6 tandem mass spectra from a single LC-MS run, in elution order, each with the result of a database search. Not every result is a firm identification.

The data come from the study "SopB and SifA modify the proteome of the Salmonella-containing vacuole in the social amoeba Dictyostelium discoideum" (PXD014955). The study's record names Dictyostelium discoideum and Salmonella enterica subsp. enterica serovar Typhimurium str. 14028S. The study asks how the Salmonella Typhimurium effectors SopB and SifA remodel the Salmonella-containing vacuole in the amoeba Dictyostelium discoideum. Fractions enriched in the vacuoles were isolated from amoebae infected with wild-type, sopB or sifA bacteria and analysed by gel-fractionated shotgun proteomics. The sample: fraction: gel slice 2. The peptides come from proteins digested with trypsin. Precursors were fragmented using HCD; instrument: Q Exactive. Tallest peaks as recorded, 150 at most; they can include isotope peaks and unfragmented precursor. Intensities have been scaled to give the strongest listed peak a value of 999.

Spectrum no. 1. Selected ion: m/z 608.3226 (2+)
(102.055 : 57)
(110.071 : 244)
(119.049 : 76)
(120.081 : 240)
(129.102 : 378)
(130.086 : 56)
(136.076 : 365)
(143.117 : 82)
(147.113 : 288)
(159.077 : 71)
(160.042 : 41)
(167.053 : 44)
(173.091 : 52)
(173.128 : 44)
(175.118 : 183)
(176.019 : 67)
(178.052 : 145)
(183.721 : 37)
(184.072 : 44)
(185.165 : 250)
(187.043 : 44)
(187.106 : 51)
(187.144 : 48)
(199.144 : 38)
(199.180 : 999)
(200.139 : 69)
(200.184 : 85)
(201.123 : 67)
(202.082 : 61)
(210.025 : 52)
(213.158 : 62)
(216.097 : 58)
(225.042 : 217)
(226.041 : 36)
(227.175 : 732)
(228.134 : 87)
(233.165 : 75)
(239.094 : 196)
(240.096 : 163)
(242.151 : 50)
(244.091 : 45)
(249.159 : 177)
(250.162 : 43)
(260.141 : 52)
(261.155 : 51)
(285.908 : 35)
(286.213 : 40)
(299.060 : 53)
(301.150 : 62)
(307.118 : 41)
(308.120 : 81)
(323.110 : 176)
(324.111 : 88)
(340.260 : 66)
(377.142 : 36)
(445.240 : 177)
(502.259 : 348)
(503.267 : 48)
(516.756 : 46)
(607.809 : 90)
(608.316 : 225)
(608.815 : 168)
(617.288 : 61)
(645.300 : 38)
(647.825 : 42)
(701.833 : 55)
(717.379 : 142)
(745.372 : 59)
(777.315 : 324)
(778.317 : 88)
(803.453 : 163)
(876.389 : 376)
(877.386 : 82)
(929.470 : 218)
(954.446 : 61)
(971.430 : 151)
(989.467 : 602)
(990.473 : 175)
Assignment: IIIVC[Carbamidomethyl]D[Carbamidomethyl]PSNK (confidence 0.70)
Fragment assignments: 129.102: y1-H2O, 130.086: y1-NH3, 147.113: y1, 199.180: a2, 200.184: a2 M+1, 227.175: b2, 261.155: y2, 340.260: b3, 445.240: y4, 617.288: y5, 777.315: y6, 778.317: y6 M+1, 876.389: y7, 877.386: y7 M+1, 989.467: y8, 990.473: y8 M+1

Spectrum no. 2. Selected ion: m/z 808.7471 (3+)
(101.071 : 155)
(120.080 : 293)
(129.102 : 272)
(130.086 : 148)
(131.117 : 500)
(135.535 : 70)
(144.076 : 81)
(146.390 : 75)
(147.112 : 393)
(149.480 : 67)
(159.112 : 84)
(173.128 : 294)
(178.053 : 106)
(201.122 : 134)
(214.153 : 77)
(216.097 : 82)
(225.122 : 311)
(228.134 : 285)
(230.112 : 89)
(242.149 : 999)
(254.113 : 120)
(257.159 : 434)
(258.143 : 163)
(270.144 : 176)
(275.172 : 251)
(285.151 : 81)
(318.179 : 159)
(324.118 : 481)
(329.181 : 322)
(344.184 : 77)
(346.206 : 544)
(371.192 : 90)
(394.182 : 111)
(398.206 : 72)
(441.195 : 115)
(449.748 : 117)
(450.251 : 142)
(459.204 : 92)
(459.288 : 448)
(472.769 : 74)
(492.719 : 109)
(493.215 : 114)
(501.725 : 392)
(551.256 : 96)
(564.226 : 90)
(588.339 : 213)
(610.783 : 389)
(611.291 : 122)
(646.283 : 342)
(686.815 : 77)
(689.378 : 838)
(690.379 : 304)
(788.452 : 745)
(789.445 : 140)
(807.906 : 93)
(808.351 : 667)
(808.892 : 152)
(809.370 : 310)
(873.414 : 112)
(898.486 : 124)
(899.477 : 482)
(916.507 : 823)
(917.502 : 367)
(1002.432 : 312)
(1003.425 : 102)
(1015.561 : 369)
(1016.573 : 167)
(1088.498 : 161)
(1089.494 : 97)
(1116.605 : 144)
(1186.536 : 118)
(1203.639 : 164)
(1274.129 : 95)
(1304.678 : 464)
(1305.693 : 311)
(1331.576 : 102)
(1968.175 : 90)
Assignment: LQSSSSNTQSVTSTVQVTELAQK as its M+1 isotope (confidence 0.99)
Formula: C99H171N29O41
Calculated mass: 2422.2187 Da
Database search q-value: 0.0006
Organism: Dictyostelium discoideum
Fragment assignments: 101.071: Q immonium, 129.102: y1-H2O, 130.086: y1-NH3, 147.112: y1, 173.128: internal VT-CO, 201.122: internal VT, 214.153: a2, 216.097: internal QS, 225.122: b2-NH3, 228.134: internal VQ, 230.112: internal TQ, 242.149: b2, 257.159: y2-H2O, 258.143: y2-NH3, 275.172: y2, 329.181: b3, 346.206: y3, 398.206: b4-H2O, 449.748: y8-H2O^2, 450.251: y8-NH3^2, 459.288: y4, 588.339: y5, 689.378: y6, 690.379: y6 M+1, 788.452: y7, 898.486: y8-H2O, 899.477: y8-NH3, 916.507: y8, 917.502: y8 M+1, 1002.432: b10-H2O, 1015.561: y9, 1016.573: y9 M+1, 1116.605: y10, 1203.639: y11, 1304.678: y12

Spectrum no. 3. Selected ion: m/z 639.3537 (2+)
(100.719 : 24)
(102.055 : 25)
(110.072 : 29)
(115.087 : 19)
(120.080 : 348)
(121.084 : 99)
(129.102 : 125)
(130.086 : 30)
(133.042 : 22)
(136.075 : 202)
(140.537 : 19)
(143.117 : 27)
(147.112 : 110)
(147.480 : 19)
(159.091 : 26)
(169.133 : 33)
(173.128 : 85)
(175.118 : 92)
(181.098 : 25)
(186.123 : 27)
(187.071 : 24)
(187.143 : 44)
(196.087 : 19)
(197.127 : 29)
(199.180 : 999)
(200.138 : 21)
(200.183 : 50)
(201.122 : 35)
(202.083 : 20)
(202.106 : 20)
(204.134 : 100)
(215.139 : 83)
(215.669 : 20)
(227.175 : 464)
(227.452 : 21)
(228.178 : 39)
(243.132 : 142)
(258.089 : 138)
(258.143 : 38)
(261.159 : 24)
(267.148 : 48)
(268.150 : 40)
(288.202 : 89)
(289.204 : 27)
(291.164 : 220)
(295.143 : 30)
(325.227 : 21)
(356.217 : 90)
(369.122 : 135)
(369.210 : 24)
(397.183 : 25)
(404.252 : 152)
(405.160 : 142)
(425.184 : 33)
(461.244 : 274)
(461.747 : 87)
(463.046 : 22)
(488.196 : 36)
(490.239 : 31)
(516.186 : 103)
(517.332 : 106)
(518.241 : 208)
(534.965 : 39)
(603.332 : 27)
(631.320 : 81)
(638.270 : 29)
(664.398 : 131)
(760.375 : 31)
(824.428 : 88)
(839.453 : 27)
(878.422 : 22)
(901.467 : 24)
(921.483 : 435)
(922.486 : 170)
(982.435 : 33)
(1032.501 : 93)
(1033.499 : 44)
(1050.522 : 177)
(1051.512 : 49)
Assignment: IIEPC[Carbamidomethyl]FLISGK as its M+1 isotope (confidence 0.99)
Formula: C59H97N13O16S
Calculated mass: 1275.6897 Da
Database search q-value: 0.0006
Organism: Dictyostelium discoideum
Fragment assignments: 102.055: E immonium, 120.080: F immonium, 129.102: y1-H2O, 130.086: y1-NH3, 133.042: C(cam) immonium, 147.112: y1, 173.128: internal IS-CO, 186.123: y2-H2O, 199.180: a2, 200.183: a2 M+1, 201.122: internal IS, 204.134: y2, 215.139: internal IE-CO, 227.175: b2, 228.178: b2 M+1, 243.132: internal IE, 258.089: internal PC[Carbamidomethyl], 258.143: internal ISG, 261.159: internal FL, 291.164: y3, 356.217: b3, 404.252: y4, 405.160: internal PC[Carbamidomethyl]F, 461.244: y8^2, 461.747: y8^2 M+1, 517.332: y5, 518.241: internal PC[Carbamidomethyl]FL, 631.320: internal PC[Carbamidomethyl]FLI, 664.398: y6, 760.375: b6, 824.428: y7, 921.483: y8, 922.486: y8 M+1, 1032.501: y9-H2O, 1033.499: y9-H2O M+1, 1050.522: y9

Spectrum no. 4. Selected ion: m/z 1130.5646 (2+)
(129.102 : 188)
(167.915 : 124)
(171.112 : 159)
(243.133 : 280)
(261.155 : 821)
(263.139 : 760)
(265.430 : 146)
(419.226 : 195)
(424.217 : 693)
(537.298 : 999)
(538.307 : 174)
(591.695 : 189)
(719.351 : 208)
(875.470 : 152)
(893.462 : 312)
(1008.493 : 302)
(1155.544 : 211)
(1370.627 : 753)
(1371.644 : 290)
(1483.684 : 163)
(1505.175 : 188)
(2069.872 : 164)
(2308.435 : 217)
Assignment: VASFLEELSQFDGAEVLYNK as its M+1 isotope (confidence 0.90)
Formula: C103H155N23O34
Calculated mass: 2258.1107 Da
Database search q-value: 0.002
Organism: Dictyostelium discoideum
Fragment assignments: 129.102: y1-H2O, 171.112: b2, 243.133: internal LE, 261.155: y2, 419.226: internal ASFL, 424.217: y3, 537.298: y4, 875.470: y8-H2O, 893.462: y8, 1008.493: y9, 1155.544: y10

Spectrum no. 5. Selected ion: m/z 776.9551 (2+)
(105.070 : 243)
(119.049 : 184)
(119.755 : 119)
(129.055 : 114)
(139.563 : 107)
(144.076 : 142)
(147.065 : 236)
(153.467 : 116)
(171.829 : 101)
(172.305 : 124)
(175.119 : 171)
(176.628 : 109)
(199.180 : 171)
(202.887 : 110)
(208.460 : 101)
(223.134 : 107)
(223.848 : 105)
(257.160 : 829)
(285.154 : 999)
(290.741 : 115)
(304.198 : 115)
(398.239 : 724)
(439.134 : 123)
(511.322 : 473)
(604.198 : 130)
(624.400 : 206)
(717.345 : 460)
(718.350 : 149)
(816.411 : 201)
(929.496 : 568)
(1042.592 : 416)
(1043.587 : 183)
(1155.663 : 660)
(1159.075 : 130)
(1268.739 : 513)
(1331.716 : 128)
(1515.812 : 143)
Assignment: [Carbamidomethyl]-NLILLLVGNELER (confidence 0.70)
Fragment assignments: 144.076: a1, 175.119: y1, 257.160: a2, 285.154: b2, 398.239: b3, 511.322: b4, 624.400: b5, 717.345: y6, 718.350: y6 M+1, 816.411: y7, 929.496: y8, 1042.592: y9, 1043.587: y9 M+1, 1155.663: y10, 1268.739: y11

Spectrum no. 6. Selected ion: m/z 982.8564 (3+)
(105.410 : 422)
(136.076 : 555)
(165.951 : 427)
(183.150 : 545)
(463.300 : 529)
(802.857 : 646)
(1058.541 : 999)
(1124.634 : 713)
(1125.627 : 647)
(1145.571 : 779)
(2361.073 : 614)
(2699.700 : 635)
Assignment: TPLISPAM[Oxidation]ALLYLTVEASPLNSEEITR as its M+1 isotope (confidence 0.60)
Fragment assignments: 136.076: Y immonium, 1058.541: y9, 1124.634: b11, 1145.571: y10